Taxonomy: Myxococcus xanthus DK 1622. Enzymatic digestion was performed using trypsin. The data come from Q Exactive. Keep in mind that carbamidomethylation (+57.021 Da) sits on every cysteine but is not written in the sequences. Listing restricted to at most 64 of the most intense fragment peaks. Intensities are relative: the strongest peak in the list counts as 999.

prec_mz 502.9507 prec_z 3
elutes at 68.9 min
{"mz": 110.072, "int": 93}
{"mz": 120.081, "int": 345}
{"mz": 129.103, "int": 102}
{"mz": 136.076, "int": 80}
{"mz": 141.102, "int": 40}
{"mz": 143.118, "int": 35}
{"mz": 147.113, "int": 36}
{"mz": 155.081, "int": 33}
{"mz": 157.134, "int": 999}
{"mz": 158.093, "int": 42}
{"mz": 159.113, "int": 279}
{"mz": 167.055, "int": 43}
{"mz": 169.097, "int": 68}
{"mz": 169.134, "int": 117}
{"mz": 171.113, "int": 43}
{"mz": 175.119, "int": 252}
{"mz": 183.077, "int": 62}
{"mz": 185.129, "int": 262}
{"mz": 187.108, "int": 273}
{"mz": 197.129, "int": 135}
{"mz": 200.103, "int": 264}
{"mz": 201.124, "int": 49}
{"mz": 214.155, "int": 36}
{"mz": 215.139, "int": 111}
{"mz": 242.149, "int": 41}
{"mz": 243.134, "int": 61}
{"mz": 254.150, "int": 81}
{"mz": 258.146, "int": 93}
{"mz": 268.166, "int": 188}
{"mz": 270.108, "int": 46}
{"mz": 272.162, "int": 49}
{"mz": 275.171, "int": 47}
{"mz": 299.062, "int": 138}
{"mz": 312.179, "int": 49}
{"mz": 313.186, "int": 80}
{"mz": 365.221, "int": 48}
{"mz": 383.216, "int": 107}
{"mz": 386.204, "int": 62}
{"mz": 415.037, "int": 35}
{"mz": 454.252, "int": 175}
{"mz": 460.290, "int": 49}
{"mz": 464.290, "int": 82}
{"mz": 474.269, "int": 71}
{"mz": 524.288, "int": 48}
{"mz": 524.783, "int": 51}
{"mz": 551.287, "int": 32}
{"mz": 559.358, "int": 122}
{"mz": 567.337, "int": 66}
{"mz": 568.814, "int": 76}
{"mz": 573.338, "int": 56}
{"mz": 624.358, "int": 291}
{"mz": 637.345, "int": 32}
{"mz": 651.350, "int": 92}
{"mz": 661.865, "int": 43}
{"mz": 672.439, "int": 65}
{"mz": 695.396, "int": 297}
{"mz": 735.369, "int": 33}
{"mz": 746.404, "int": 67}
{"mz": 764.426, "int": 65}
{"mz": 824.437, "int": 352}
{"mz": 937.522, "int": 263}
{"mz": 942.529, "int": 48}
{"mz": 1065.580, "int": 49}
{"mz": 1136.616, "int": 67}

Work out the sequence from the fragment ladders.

The 3+ precursor ion, m/z 502.9507, has neutral mass 1505.830 Da.

Stepping through the y ions from the C-terminus, beginning from water plus a proton (19.018):
y1 175.119: +156.101 = R
y2 312.179: +137.060 = H
y3 383.216: +71.037 = A
y4 454.252: +71.036 = A
y5 567.337: +113.085 = L/I
y6 624.358: +57.021 = G
y7 695.396: +71.038 = A
y8 824.437: +129.041 = E
y9 937.522: +113.085 = L/I
y10 1065.580: +128.058 = Q
y11 1136.616: +71.036 = A
Delta mass, final y ion to intact peptide (MH+): 370.22 = a gap, not read here

Stepping through the b ions from the N-terminus, beginning from a proton (1.007):
b2 185.129: +184.122 = perhaps A + L/I (order unknown)
b3 272.162: +87.033 = S

Between the cleavages of b 272.162 and y 1136.616, by the precursor mass: 99.07 = V

These singly charged ions give only part of the sequence: <gap 184.122>SVAQLEAGLAAHR. Any L could be I.

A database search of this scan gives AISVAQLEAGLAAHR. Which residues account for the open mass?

AI accounts for the 184.122 gap (calc. 184.121).
Peptide mass: 1505.831 Da (calculated).

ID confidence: 99%
Peaks accounted for: 157.134 [a2] | 824.437 [y8] | 695.396 [y7] | 624.358 [y6] | 159.113 [internal SV-28] | 187.108 [internal SV] | 200.103 [internal AQ] | 937.522 [y9] | 185.129 [b2] | 175.119 [y1] | 454.252 [y4] | 215.139 [internal LE-28] | 383.216 [y3] | 258.146 [internal SVA] | 110.072 [imm H] | 254.150 [b3-18] | 313.186 [internal AQL] | 568.814 [y11(2+)] | 169.097 [internal SV-18] | 1136.616 [y11] | 567.337 [y5] | 386.204 [internal SVAQ] | 243.134 [internal LE] | 524.783 [y10-17(2+)] | 312.179 [y2] | 201.124 [internal IS] | 1065.580 [y10] | 272.162 [b3] | 524.288 [y10-18(2+)] | 661.865 [y13(2+)] | 171.113 [internal VA] | 158.093 [y1-17] | 242.149 [internal QL] | 214.155 [internal QL-28] | 143.118 [internal VA-28]